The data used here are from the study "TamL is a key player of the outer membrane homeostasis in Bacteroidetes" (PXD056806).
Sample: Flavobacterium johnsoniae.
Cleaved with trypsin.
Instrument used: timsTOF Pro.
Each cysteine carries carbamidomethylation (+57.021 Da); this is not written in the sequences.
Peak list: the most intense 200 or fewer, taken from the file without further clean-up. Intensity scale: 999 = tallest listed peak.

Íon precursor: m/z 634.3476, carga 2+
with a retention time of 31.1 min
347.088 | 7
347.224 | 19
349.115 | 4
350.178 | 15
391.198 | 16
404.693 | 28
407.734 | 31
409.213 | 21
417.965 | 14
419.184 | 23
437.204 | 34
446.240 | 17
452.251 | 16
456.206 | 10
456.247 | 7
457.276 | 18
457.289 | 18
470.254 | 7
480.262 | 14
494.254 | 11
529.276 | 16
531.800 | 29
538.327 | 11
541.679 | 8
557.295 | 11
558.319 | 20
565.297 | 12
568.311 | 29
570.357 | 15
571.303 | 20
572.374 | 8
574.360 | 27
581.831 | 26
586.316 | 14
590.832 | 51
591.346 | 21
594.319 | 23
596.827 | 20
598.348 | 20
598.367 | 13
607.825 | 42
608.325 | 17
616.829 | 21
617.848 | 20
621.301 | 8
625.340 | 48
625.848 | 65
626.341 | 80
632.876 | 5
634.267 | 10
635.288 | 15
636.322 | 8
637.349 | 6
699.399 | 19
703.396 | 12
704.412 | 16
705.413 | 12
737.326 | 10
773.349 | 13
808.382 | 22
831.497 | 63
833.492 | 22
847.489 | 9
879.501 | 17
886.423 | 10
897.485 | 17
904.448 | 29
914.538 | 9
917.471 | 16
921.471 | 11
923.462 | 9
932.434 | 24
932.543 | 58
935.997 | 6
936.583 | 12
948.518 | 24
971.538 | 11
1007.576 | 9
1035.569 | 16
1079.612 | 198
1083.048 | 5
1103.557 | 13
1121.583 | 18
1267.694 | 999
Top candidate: STFTKENILSK (confident)
Chemical formula: C56H94N14O19
Error: -1.0 ppm
Matched intensity: 63%
Bond coverage: 9 of 10
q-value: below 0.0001
Protein match: Dihydroorotase (BKM63_13205, A0A1J7BS00)
Protein's organism: Flavobacterium johnsoniae
Neutral mass: 1266.681 Da
Fragment assignments: y3 = 347.224; b7^2 = 404.693; y7-NH3^2 = 407.734; b4 = 437.204; y9-NH3^2 = 531.800; b5 = 565.297; y5 = 574.360; y10-H2O^2 = 581.831; y10^2 = 590.832; parent-H2O^2 = 625.340; y6 = 703.396; b7 = 808.382; y7 = 831.497; b8-NH3 = 904.448; y8-H2O = 914.538; b8 = 921.471; y8 = 932.543; y9 = 1079.612; b10-H2O = 1103.557; b10 = 1121.583; parent = 1267.694